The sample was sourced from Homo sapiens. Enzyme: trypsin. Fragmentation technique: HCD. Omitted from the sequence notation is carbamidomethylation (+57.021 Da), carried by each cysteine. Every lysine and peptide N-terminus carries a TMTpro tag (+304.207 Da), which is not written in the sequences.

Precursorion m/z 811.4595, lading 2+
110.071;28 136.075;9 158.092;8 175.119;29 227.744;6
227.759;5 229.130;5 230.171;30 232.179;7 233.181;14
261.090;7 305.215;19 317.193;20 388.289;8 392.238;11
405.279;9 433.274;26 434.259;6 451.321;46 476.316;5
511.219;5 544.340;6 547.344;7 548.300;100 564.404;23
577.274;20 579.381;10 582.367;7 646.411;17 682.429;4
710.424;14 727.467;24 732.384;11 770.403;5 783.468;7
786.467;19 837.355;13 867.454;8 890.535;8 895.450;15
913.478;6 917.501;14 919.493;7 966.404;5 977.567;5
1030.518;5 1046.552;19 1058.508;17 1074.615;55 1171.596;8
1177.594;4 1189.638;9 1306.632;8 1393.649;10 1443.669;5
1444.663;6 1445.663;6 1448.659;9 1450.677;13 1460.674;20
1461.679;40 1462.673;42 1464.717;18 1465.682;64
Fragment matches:
  451.321 y1 +K
  564.404 y2 +L
  727.467 y3 +Y
  890.535 y4 +Y
  977.567 y5 +S
  1074.615 y6 +P
  1189.638 y7 +D
  433.274 b1 +Q
  548.300 b2 +D
  732.384 b4 +PS
  895.450 b5 +Y
  1058.508 b6 +Y
  1171.596 b7 +L
  405.279 a1
  867.454 a5
  1030.518 a6
  511.219 PSYY internal
  136.075 immonium Y
  305.215 intact tag
Best candidate: QDPSYYLK - 0.99
Modifications: only the fixed ones
Calculated monoisotopic mass: 1620.9009 Da
Error: +2.2 ppm
Matched intensity: 39%
Bond coverage: 7 of 7
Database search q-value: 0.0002
Protein's organism: Homo sapiens
Neutral mass: 1620.904 Da